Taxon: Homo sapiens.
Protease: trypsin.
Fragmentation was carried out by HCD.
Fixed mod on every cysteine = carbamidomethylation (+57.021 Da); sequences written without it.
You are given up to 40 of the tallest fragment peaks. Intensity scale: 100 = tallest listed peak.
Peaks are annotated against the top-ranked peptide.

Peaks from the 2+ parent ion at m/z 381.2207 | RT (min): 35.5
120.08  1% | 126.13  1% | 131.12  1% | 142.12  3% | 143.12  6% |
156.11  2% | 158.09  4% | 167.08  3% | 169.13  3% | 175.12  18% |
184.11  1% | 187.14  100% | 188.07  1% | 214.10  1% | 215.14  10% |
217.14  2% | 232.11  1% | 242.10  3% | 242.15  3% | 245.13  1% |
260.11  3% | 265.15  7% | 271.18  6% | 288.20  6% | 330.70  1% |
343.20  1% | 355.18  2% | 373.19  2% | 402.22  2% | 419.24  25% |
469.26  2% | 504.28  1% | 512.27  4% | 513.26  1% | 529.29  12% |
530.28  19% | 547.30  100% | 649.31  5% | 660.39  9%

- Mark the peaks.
  175.12 [y1], 288.20 [y2], 419.24 [y3], 547.30 [y4], 660.39 [y5], 330.70 [y5++], 215.14 [b2], 343.20 [b3], 158.09 [y1-NH3], 271.18 [y2-NH3], 402.22 [y3-NH3], 529.29 [y4-H2O], 530.28 [y4-NH3], 187.14 [a2], 217.14 [internal-ML-CO], 232.11 [internal-QM-CO], 242.15 [internal-LQ], 245.13 [internal-ML], 260.11 [internal-QM], 373.19 [internal-LQM]

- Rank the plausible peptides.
  TLQMLR
Confidence: 0.98